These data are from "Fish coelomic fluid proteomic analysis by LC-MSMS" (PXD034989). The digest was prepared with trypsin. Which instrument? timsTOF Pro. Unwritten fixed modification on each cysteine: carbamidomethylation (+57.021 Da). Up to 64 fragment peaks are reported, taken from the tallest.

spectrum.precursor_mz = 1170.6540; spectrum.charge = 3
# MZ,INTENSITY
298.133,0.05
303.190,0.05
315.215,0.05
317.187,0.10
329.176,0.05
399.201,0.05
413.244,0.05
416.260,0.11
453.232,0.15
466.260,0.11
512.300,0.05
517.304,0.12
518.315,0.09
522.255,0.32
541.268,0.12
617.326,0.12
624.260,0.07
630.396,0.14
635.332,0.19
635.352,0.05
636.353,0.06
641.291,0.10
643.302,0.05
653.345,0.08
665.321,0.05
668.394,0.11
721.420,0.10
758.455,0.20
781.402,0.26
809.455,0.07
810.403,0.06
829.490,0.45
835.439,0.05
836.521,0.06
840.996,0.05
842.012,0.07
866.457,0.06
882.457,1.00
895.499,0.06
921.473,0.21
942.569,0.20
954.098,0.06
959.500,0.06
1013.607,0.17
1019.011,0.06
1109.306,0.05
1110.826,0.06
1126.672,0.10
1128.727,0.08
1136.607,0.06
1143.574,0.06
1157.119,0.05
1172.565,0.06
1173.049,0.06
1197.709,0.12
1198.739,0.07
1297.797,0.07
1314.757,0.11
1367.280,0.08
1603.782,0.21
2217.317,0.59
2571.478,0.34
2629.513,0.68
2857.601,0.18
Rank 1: (-17.03)-QLLDSLQTGPEQPNVIISPLSVALALAQLTLGAR
Chance of being right: 99%
PTMs: cyclisation to pyroglutamate on the N-terminus; Theoretical neutral mass: 3508.9505 Da
Interpreted peaks:
  416.26 y4
  453.23 b4
  517.30 y5
  522.26 b5-H2O
  630.40 y6
  635.33 b6-H2O
  653.35 b6
  665.32 int PEQPNV
  758.46 y7
  781.40 b7
  829.49 y8
  841.00 y17^2
  882.46 b8
  921.47 b9-H2O
  942.57 y9
  954.10 y19^2
  1013.61 y10
  1126.67 y11
  1197.71 y12
  1314.76 y26^2
  1603.78 b15
  2217.32 y22
  2571.48 y25
  2857.60 y28